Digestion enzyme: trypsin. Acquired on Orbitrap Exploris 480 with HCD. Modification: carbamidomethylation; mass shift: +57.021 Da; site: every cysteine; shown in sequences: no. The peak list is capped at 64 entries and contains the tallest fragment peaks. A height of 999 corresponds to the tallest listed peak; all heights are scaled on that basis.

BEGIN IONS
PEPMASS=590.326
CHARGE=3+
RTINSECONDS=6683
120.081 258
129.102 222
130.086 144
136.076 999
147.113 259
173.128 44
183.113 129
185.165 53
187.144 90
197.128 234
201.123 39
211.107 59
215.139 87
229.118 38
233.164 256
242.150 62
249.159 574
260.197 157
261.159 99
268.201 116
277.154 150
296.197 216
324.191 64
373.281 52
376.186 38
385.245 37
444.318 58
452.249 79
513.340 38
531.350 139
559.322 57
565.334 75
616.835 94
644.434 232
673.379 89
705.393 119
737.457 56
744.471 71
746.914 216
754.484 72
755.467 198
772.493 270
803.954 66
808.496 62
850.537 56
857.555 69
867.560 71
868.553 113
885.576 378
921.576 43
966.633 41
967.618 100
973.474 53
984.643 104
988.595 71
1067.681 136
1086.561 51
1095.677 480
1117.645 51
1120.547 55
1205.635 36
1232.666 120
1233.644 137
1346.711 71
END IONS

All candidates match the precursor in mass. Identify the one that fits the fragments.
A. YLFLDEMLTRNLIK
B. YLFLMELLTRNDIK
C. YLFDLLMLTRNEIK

Candidate A, YLFLDEMLTRNLIK.

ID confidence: almost certain
Explained peaks:
120.081  imm. F
129.102  y1-H2O
130.086  y1-NH3
136.076  imm. Y
147.113  y1
187.144  y3^2+
197.128  internal LT-H2O
201.123  internal LD-CO
215.139  internal LT
229.118  internal LD
233.164  internal LF-CO
249.159  a2
260.197  y2
261.159  internal LF
277.154  b2
373.281  y3
376.186  internal FLD
559.322  y9^2+
616.835  y10^2+
673.379  y11^2+
744.471  y6
746.914  y12^2+
857.555  y7
988.595  y8
1117.645  y9
1232.666  y10